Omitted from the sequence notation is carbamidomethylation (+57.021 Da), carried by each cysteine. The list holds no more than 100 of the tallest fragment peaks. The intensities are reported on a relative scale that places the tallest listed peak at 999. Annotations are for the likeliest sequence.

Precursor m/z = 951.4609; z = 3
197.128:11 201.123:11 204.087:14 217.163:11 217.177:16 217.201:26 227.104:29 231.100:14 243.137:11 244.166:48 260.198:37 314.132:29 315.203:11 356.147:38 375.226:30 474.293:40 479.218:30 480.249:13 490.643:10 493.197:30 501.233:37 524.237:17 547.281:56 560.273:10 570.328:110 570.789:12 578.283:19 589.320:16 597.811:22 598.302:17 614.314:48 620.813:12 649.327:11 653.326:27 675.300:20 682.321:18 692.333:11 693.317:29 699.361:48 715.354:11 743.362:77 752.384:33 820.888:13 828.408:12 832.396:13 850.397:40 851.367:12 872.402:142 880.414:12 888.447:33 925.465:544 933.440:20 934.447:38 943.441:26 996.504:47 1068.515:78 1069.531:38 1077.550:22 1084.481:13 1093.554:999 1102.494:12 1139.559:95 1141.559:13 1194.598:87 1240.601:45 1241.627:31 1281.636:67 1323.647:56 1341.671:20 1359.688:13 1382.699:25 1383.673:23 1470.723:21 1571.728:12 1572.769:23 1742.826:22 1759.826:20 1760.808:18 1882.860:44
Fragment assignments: 197.128 is int. PV, 227.104 is b2-NH3, 231.100 is int. TE, 243.137 is int. LE, 244.166 is y2, 315.203 is y3, 356.147 is int. EEP, 501.233 is b5, 524.237 is int. PAPEE, 547.281 is y11++, 570.328 is y6, 597.811 is y12++, 614.314 is b6, 620.813 is b12++, 699.361 is y7, 743.362 is b7, 820.888 is b16-H2O++, 828.408 is y8, 872.402 is b8, 880.414 is b17++, 925.465 is y9, 996.504 is y10, 1068.515 is b10, 1093.554 is y11, 1139.559 is b11, 1194.598 is y12, 1240.601 is b12, 1281.636 is y13, 1323.647 is b13-H2O, 1341.671 is b13, 1382.699 is y14, 1470.723 is b14, 1571.728 is b15, 1742.826 is b17-NH3, 1759.826 is b17
Sequences that fit:
1. KDDAALEEPVATTETSTPAPEEPASAPK	99%
Chemical formula: C121H194N30O49
Error: -0.1 ppm
Explained intensity: 75%
Bond coverage: 19 of 27
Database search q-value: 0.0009
Species: Danio rerio
Neutral mass: 2851.361 Da

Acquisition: Sample source (organism): Danio rerio. The proteins were cleaved with trypsin. The experiment used Q Exactive HF as its mass spectrometer. Charge deconvolution was applied to those fragments whose charge was readable.